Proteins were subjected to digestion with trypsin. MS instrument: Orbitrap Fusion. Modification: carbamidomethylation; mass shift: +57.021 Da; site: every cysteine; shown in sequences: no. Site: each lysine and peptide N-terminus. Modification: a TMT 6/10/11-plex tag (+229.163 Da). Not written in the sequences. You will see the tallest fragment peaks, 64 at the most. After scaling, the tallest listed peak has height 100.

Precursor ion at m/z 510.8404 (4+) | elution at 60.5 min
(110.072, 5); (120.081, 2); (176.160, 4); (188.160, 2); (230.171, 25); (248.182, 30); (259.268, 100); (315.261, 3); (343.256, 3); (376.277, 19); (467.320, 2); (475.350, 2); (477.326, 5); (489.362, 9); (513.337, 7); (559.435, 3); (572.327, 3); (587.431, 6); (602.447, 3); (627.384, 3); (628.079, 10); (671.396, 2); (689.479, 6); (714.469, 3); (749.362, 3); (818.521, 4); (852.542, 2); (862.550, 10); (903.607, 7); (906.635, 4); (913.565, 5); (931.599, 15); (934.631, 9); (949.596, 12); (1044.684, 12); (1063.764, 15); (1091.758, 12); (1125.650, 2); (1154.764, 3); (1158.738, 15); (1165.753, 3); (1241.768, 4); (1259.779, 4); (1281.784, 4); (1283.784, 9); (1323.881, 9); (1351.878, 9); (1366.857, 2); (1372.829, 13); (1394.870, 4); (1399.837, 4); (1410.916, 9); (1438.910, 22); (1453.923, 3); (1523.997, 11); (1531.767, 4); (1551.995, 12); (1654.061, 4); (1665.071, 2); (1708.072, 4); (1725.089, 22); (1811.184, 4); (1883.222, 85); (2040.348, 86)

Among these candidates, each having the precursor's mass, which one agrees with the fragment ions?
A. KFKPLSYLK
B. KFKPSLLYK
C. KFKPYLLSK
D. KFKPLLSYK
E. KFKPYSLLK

E fits best. Ion matches (b and y): 9 for A, 7 for B, 9 for C, 7 for D and 13 for E.

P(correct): 99%
Fragment ions:
120.081	F immonium
230.171	cleaved tag
376.277	y1
489.362	y2
559.435	a1
587.431	b1
602.447	y3
689.479	y4
852.542	y5
949.596	y6
1063.764	a3
1091.758	b3
1323.881	a5
1351.878	b5
1410.916	a6
1438.910	b6
1453.923	y8
1523.997	a7
1551.995	b7
1665.071	b8
2040.348	prec